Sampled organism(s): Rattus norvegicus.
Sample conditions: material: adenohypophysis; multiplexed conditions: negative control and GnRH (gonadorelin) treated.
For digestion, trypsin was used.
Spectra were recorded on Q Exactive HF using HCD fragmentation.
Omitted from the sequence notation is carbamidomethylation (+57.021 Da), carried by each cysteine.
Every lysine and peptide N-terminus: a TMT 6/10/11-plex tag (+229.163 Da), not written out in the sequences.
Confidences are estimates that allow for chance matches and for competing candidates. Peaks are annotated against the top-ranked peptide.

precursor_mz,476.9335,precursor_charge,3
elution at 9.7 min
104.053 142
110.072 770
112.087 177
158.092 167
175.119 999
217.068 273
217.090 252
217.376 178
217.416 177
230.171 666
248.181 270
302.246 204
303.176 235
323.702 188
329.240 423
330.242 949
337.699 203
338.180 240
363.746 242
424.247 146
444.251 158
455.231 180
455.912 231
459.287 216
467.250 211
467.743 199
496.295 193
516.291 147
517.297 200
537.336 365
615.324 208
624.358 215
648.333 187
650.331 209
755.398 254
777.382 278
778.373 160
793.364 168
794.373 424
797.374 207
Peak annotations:
104.053: imm M
110.072: imm H
112.087: imm R-NH3
158.092: y1-NH3
175.119: y1
230.171: intact tag
337.699: b4++
424.247: b2
467.250: b6++
496.295: y4
537.336: b3
624.358: y5
755.398: y6
Peptide call: HGIHMQHIAR
ID confidence: 99%
PTMs: only the fixed ones; Chemical formula: C59[13C]4H102N21[15N]O14S; Precursor error: +1.1 ppm; Share of listed intensity explained: 40%; Protein's organism: Rattus norvegicus